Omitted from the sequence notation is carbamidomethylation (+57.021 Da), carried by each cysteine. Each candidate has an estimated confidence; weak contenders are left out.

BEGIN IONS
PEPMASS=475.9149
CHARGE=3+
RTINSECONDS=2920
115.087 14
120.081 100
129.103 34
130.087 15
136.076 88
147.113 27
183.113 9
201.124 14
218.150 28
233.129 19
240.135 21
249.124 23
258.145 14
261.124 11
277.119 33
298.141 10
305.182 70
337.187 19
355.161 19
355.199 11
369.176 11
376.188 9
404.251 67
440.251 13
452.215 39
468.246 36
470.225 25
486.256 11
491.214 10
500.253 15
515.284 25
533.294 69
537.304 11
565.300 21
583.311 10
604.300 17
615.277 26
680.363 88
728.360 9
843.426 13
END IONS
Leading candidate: EKDIPYFEVSAK (confidence 99%)
Chemical formula: C66H100N14O21
Calculated monoisotopic mass: 1424.7187 Da
Backbone bonds with an ion: 9 of 11
Protein's organism: Homo sapiens
Order not fixed by the main ion series: E1-K2, D3-I4
Peak assignments:
120.081	imm(F)
129.103	y1-H2O
130.087	y1-NH3
136.076	imm(Y)
147.113	y1
201.124	y2-NH3
218.150	y2
233.129	internal-PY-CO
240.135	b2-H2O
249.124	internal-FE-CO
258.145	b2
261.124	internal-PY
277.119	internal-FE
305.182	y3
355.161	b3-H2O
376.188	internal-FEV
404.251	y4
468.246	b4-H2O
486.256	b4
515.284	y5-H2O
533.294	y5
565.300	b5-H2O
583.311	b5
680.363	y6
728.360	b6-H2O
843.426	y7

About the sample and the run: The specimen is from Homo sapiens. The enzyme used for digestion was trypsin. Peptide fragmentation: HCD.